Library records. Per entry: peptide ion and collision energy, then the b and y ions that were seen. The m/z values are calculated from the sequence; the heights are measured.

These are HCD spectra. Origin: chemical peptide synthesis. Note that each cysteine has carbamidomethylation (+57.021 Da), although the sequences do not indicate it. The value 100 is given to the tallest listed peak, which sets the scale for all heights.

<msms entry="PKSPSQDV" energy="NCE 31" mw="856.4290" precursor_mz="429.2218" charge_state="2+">
<moz>118.0863 226.1550 233.1132 249.1396 313.1870 361.1718 370.6823 497.2718 545.2566 625.3304 632.2886 740.3574 760.3835</moz>
<h>72 64 100 10 46 5 80 15 19 24 14 46 36</h>
<label>"y1" "b2" "y2" "b5++" "b3" "y3" "b7++" "b5" "y5" "b6" "y6" "b7" "y7"</label>
</msms>

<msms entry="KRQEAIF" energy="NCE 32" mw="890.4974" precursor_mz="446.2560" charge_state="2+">
<moz>166.0863 271.6559 279.1703 285.2033 307.1745 363.7165 413.2619 542.3045 613.3416 726.4257 763.4097</moz>
<h>45 6 8 3 38 19 2 26 100 34 2</h>
<label>"y1" "b4++" "y2" "b2" "b5++" "b6++" "b3" "b4" "b5" "b6" "y6"</label>
</msms>

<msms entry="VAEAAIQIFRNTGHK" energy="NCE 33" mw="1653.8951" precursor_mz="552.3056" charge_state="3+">
<moz>147.1128 171.1128 284.1717 300.1554 341.1932 371.1925 430.2303 442.2408 486.7723 550.8016 556.2838 607.3436 642.8622 678.3807 712.3849 742.9020 778.4206 859.4533 972.5374 1100.5959</moz>
<h>15 48 8 10 5 2 2 3 7 20 3 25 39 62 2 100 84 15 14 17</h>
<label>"y1" "b2" "y2" "b3" "y3" "b4" "y7++" "y4" "y8++" "y9++" "y5" "y10++" "y11++" "y12++" "y6" "y13++" "y14++" "y7" "y8" "y9"</label>
</msms>

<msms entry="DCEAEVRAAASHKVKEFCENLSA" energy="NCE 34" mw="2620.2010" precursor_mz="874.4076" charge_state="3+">
<moz>177.0870 276.0649 290.1711 405.1075 466.2005 476.1446 501.7191 537.2377 605.1872 649.2831 713.3306 762.8648 826.9123 891.4336 964.9678 1002.4309 1044.9832 1073.4680 1109.5044 1160.5001 1166.5259 1297.5590 1425.6539</moz>
<h>74 82 11 34 9 13 8 8 10 17 100 58 14 11 34 13 16 20 32 39 36 20 7</h>
<label>"y2" "b2" "y3" "b3" "b8++" "b4" "b9++" "b10++" "b5" "b12++" "b13++" "b14++" "b15++" "b16++" "b17++" "b9" "b18++" "b10" "b19++" "b11" "b20++" "b12" "b13"</label>
</msms>

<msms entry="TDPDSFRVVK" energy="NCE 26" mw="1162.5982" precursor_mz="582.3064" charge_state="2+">
<moz>147.1128 217.0819 368.2292 474.2691 531.7825 735.4512 850.4781 947.5309 1017.5000</moz>
<h>3 6 1 100 4 4 2 11 3</h>
<label>"y1" "b2" "y6++" "y8++" "y9++" "y6" "y7" "y8" "b9"</label>
</msms>

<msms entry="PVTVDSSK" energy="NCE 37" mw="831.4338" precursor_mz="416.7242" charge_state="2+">
<moz>147.1128 197.1284 234.1448 298.1761 321.1768 436.2038 535.2722 636.3199 735.3883</moz>
<h>51 48 61 22 100 85 29 99 41</h>
<label>"y1" "b2" "y2" "b3" "y3" "y4" "y5" "y6" "y7"</label>
</msms>

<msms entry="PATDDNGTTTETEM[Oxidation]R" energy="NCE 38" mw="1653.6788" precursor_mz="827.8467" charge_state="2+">
<moz>169.0972 175.1190 270.1448 322.1544 385.1718 451.1969 500.1987 552.2446 614.2416 671.2631 681.2872 772.3108 782.3349 883.3826 984.4302 1041.4517 1103.4487 1155.4946 1270.5216 1385.5486 1486.5962</moz>
<h>100 24 30 17 42 7 38 19 5 2 13 2 22 24 13 21 1 12 8 5 5</h>
<label>"b2" "y1" "b3" "y2" "b4" "y3" "b5" "y4" "b6" "b7" "y5" "b8" "y6" "y7" "y8" "y9" "b11" "y10" "y11" "y12" "y13"</label>
</msms>

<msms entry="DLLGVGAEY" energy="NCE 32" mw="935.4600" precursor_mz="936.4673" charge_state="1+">
<moz>182.0812 229.1183 311.1237 342.2024 382.1609 399.2238 439.1823 498.2922 538.2507 555.3137 595.2722 626.3508 708.3563 755.3934</moz>
<h>3 42 11 31 6 100 5 13 5 9 6 8 5 2</h>
<label>"y1" "b2" "y2" "b3" "y3" "b4" "y4" "b5" "y5" "b6" "y6" "b7" "y7" "b8"</label>
</msms>

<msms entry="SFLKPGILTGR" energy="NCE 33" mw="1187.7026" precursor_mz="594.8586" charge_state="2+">
<moz>175.1190 235.1077 348.1918 357.2189 421.2664 446.2722 477.8084 573.3395 616.3777 713.4304 841.5254 954.6095</moz>
<h>2 21 4 3 9 2 2 1 4 100 10 5</h>
<label>"y1" "b2" "b3" "y7++" "y8++" "y4" "y9++" "b5" "y6" "y7" "y8" "y9"</label>
</msms>